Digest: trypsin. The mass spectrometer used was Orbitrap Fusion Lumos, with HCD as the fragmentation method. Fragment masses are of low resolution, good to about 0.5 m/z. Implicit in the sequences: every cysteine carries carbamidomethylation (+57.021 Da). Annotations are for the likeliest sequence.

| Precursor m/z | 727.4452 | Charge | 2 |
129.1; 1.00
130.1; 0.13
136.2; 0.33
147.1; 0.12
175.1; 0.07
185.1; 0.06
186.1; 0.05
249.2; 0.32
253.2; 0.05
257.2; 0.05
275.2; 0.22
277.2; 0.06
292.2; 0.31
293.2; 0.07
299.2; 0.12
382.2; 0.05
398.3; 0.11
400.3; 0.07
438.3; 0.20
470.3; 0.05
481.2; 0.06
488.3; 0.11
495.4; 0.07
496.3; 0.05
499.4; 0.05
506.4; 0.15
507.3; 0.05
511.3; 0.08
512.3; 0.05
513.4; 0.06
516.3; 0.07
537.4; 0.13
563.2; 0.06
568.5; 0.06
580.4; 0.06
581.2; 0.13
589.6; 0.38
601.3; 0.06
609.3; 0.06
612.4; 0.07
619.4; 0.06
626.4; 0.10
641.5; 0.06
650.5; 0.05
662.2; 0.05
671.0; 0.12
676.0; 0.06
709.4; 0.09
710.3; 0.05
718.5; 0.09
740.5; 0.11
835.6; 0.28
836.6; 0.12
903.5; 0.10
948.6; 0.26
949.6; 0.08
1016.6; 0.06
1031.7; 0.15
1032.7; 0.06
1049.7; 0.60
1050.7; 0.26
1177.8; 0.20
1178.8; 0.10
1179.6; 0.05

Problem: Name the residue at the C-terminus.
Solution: Lysine [K].

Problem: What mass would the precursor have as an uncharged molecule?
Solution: Evaluating 2 × (m/z − 1.00728) gives 1452.876 Da.

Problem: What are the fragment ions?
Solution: y_1-H2O = 129.1; immonium Y = 136.2; y_1 = 147.1; a_2 = 249.2; y_2 = 275.2; b_2 = 277.2; y_3 = 438.3; b_4-H2O = 488.3; b_4 = 506.4; b_4 iso1 = 507.3; y_4 = 537.4; y_10²⁺ = 589.6; b_5-H2O = 601.3; b_5 = 619.4; y_5 = 650.5; y_11²⁺ = 671.0; parent-H2O²⁺ = 718.5; y_7 = 835.6; y_7 iso1 = 836.6; y_8 = 948.6; y_8 iso1 = 949.6; b_9 = 1016.6; y_9-H2O = 1031.7; y_9 = 1049.7; y_9 iso1 = 1050.7; y_10 = 1177.8; y_10 iso1 = 1178.8

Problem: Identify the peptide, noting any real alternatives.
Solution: LYKTLGQLVYKK
Match probability: 99%

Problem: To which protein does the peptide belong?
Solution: 69 kDa paraflagellar rod protein (PFRA, P22225), residues 450 to 461; it is shared, with other genes numbering 1.

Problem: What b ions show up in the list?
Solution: b2, b4, b5 and b9.

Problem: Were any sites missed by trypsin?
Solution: Missed cleavages: 2; C-terminal to K3 and K11.